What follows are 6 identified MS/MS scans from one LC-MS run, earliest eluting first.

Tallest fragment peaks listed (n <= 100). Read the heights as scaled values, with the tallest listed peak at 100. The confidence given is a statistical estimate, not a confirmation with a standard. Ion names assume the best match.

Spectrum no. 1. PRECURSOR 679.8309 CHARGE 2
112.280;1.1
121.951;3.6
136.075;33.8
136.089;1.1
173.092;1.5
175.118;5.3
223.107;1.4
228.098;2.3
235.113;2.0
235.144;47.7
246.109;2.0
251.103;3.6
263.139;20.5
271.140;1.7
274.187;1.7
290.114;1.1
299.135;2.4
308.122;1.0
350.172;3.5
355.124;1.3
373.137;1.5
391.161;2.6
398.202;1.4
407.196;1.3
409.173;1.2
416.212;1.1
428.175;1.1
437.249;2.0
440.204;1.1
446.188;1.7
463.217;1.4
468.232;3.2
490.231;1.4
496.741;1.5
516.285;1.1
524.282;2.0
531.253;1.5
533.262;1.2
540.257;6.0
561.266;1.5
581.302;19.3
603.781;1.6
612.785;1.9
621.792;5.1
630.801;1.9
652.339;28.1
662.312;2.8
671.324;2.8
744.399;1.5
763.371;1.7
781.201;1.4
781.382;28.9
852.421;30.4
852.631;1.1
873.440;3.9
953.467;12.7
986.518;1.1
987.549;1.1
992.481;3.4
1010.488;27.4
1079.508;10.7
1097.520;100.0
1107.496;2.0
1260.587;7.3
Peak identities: {"y1": 175.12, "y5": 516.29, "y7": 744.40, "y8": 873.44, "y9": 986.52, "b3": 373.14, "b3-H2O": 355.12, "p-NH3 2+": 671.32}
First choice: EENIEEVNGVAR - very likely
Further peaks fit a co-eluting peptide: VYSGTAEAGSYVR/2 at m/z 680.33, with b2 263.14, y2 274.19, b3 350.17, y3 437.25, y4 524.28, y5 581.30, y6 652.34, y7 781.38, y8 852.42, y9 953.47, y10 1010.49, y11 1097.52, y12 1260.59

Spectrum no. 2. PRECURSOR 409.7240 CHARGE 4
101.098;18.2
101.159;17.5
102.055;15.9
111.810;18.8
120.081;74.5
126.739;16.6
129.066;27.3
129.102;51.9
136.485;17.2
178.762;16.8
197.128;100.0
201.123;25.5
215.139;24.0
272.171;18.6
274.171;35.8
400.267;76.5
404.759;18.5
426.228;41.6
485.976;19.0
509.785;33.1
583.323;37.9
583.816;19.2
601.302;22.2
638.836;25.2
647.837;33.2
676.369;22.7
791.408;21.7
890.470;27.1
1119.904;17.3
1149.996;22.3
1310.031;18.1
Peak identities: {"y3": 400.27, "y4 2+": 274.17, "y5": 676.37, "y6": 791.41, "y7": 890.47, "y8 2+": 509.79, "y9 2+": 583.32, "y10 2+": 647.84, "y1-H2O": 129.10, "y10-H2O 2+": 638.84, "a1": 102.06, "a2": 215.14, "imm(F)": 120.08}
First choice: EIVEFKVDEFPRK - near certain

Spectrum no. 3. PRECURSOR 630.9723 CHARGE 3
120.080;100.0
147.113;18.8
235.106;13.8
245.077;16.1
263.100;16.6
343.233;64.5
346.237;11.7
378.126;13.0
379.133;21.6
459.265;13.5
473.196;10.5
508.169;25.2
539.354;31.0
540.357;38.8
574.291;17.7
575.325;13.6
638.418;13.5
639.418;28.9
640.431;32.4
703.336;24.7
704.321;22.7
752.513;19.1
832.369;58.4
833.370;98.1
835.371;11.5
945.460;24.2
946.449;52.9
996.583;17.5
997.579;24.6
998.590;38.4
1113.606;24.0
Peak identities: {"y4": 459.27, "y5": 574.29, "y6": 703.34, "y7": 832.37, "y8": 945.46, "b6": 704.32, "b7": 833.37, "b8": 946.45}
First choice: MREMGVEIIEEDNGIR - very likely

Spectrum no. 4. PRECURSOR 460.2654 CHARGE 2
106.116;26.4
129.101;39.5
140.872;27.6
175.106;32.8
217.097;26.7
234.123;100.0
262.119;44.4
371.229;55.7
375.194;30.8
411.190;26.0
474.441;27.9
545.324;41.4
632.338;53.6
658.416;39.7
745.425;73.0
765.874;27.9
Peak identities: {"y2": 175.11, "y5": 545.32, "y6": 658.42, "b2": 262.12, "b5": 632.34, "b6": 745.43, "a2": 234.12, "internal-IKE": 371.23}
First choice: NFIKELVG - near certain

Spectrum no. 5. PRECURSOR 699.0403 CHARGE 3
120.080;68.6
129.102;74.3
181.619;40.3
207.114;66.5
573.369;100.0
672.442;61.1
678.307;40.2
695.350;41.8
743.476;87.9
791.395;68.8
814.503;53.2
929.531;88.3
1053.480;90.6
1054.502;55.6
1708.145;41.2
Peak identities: {"y5": 573.37, "y6": 672.44, "y7": 743.48, "y8": 814.50, "y9": 929.53, "b6": 678.31, "b7": 791.40, "b9": 1053.48, "y1-H2O": 129.10, "a2": 207.11, "imm(F)": 120.08}
First choice: SFDKAELFDLDAAVAQVKK - very likely

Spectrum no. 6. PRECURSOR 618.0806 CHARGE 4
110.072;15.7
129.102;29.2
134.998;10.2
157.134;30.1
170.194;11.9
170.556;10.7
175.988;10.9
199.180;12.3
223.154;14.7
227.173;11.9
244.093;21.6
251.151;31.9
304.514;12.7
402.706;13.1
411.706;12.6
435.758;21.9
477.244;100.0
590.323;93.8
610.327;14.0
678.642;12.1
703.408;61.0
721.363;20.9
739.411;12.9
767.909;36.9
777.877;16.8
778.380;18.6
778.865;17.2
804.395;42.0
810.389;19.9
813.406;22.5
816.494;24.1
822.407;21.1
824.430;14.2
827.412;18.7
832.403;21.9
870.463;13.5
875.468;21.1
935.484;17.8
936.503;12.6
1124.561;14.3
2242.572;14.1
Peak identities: {"y4": 477.24, "y5": 590.32, "y6": 703.41, "y7": 816.49, "y13 2+": 739.41, "y14 2+": 767.91, "b2": 251.15, "b6": 721.36, "b7": 822.41, "b7 2+": 411.71, "b8": 935.48, "b14 2+": 777.88, "b15 2+": 827.41, "b7-H2O": 804.40, "b7-H2O 2+": 402.71, "a2": 223.15, "internal-II-CO": 199.18, "internal-II": 227.17, "internal-DQ": 244.09, "imm(H)": 110.07, "b14 2+ isotope": 778.38}
First choice: HIINDQTIGMMKDGVILINTSR - very likely

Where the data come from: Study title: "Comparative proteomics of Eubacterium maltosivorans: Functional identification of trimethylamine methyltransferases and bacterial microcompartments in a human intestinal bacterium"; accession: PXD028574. Source organism: Eubacterium maltosivorans. Sample details: material: cells; medium: basal medium with 2.5 g/L peptone and 2.5 g/L yeast extract; time: late exponential phase. The peptides come from proteins digested with trypsin. These are HCD spectra acquired on Orbitrap Exploris 480.